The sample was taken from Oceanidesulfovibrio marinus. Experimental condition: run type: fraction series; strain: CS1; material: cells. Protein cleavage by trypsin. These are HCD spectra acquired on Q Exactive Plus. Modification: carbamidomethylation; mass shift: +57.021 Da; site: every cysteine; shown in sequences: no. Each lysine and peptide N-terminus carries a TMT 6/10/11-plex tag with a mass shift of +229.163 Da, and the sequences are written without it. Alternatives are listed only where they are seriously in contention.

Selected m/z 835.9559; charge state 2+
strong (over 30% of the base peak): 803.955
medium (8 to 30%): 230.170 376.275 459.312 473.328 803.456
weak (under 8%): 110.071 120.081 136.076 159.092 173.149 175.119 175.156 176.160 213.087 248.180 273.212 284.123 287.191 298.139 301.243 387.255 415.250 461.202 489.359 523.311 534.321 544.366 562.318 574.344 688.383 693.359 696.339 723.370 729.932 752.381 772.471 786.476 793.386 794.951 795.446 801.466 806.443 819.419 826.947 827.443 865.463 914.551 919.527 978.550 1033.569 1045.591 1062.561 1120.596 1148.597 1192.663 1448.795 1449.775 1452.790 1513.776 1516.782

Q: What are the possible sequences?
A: GQFMLINDM(ox)K, 99%

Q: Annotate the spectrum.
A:
376.275 → y1
523.311 → y2
752.381 → y4
865.463 → y5
978.550 → y6
287.191 → b1
415.250 → b2
562.318 → b3
693.359 → b4
806.443 → b5
919.527 → b6
1033.569 → b7
1148.597 → b8
459.312 → y2-CH4SO
574.344 → y3-CH4SO
688.383 → y4-CH4SO
801.466 → y5-CH4SO
914.551 → y6-CH4SO
1045.591 → y7-CH4SO
1192.663 → y8-CH4SO
387.255 → a2
534.321 → a3
1120.596 → a8
803.955 → precursor-CH4SO++
826.947 → precursor-H2O++
827.443 → precursor-NH3++
120.081 → immonium F
230.170 → cleaved tag

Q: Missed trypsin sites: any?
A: Missed cleavages: none.

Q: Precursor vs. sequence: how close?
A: Calculated m/z: 835.9541; error: +2.1 ppm.